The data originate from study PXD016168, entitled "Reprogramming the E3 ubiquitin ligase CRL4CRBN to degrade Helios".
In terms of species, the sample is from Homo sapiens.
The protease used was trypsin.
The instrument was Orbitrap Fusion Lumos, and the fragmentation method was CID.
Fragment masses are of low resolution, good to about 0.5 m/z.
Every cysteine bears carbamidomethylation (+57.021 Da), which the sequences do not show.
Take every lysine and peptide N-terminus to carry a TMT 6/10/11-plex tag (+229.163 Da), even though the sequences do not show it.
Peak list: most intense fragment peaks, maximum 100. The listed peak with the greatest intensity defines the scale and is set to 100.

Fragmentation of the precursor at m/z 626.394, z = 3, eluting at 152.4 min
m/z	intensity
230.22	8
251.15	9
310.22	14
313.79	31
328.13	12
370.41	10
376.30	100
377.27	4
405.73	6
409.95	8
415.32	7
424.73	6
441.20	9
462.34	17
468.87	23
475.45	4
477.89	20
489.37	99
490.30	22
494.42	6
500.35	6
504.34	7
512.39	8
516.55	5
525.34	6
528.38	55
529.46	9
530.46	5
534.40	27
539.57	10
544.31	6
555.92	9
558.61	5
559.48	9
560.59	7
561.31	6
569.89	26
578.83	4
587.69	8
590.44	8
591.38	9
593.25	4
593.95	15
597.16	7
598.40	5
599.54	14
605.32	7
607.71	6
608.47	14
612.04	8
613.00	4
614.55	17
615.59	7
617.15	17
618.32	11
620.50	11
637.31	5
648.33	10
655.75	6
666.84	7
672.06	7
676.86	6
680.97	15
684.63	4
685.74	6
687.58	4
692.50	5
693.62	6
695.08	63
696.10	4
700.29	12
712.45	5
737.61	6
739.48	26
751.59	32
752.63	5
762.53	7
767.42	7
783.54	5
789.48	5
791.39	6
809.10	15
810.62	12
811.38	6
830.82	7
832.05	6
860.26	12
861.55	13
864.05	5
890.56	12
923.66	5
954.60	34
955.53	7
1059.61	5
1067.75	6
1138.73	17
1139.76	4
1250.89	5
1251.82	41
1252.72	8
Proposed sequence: GQIVPTELALHLK
Assignment confidence: secure
Lower-ranked matches: none
Share of listed intensity explained: 58%
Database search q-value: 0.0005
Source protein: BLOC-2 complex member HPS3 (HPS3, Q969F9)
Protein positions: 722-734
Order not fixed by the main ion series: G1-Q2, P5-E7
Peak labels: y3^2 (313.79) | y4^2 (370.41) | y1 (376.30) | y1 iso1 (377.27) | b2 (415.32) | y6^2 (462.34) | b7-H2O^2 (468.87) | b7^2 (477.89) | y2 (489.37) | y2 iso1 (490.30) | a3 (500.35) | b3 (528.38) | b3 iso1 (529.46) | b8^2 (534.40) | b9^2 (569.89) | y3-H2O (608.47) | parent-H2O^3 (620.50) | b11^2 (695.08) | y4 (739.48) | b12^2 (751.59) | y5 (810.62) | y6 (923.66) | b7 (954.60) | b7 iso1 (955.53) | b8 (1067.75) | b9 (1138.73) | b9 iso1 (1139.76) | y9 (1250.89) | b10 (1251.82) | b10 iso1 (1252.72)